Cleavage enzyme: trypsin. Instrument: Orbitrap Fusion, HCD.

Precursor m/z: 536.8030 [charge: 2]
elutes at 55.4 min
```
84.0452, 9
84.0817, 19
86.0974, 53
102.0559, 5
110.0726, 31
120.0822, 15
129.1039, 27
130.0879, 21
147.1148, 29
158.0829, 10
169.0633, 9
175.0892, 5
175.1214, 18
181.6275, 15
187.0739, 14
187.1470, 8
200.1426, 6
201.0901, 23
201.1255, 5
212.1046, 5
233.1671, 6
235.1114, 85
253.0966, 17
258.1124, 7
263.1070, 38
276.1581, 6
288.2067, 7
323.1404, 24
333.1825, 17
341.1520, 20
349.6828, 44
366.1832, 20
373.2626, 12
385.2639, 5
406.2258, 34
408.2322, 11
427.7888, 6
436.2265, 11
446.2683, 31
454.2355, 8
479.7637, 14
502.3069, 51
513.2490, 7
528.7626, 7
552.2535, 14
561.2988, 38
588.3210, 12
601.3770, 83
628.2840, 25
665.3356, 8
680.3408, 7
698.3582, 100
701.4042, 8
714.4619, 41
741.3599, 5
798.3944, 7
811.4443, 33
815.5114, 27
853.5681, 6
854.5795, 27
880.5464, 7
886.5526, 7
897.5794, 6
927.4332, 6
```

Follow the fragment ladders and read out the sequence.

With a charge of 2+, the precursor at m/z 536.8030 amounts to 1071.591 Da as a neutral molecule.

y ladder from the C-terminus, baseline water + proton = 19.018:
y1 175.1214: +156.1036 = R
y3 373.2626: +198.1412 = a gap consistent with V + V
y4 502.3069: +129.0443 = E
y5 601.3770: +99.0701 = V
y6 714.4619: +113.0849 = L/I
y7 815.5114: +101.0495 = T
y8 886.5526: +71.0412 = A
Going from the last y ion to the whole peptide (MH+): 186.05 = a gap consistent with A + D, or E + G

b series, N-terminal end first, starting from the mass of a proton (1.007):
b? 187.0739: +186.0666 = a gap consistent with W, or A + D, or E + G
b? 258.1124: +71.0385 = A

So far the sequence reads {186.0666}ATLVE{198.1412}R, with masses in place of the unread parts. Any L could be I.

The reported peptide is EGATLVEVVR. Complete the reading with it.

186.0666 = EG (calculated 186.064)
198.1412 = VV (calculated 198.137)
Calculated mass 1071.592 Da; observed 1071.591 Da.

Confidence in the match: 0.99
Assigned peaks: [(84.05, "E-H2O immonium"), (86.10, "L/I immonium"), (102.06, "a1"), (169.06, "b2-H2O"), (175.12, "y1"), (187.07, "b2"), (258.11, "b3"), (341.15, "b4-H2O"), (373.26, "y3"), (454.24, "b5-H2O"), (502.31, "y4"), (601.38, "y5"), (714.46, "y6"), (815.51, "y7"), (886.55, "y8")]
Probable co-eluting peptide: DFIHDIGEK (2+), giving y1 147.11, b2 263.11, y2 276.16, y3 333.18, y4 446.27, y5 561.30, b5 628.28, y6 698.36, b7 798.39, y7 811.44, b8 927.43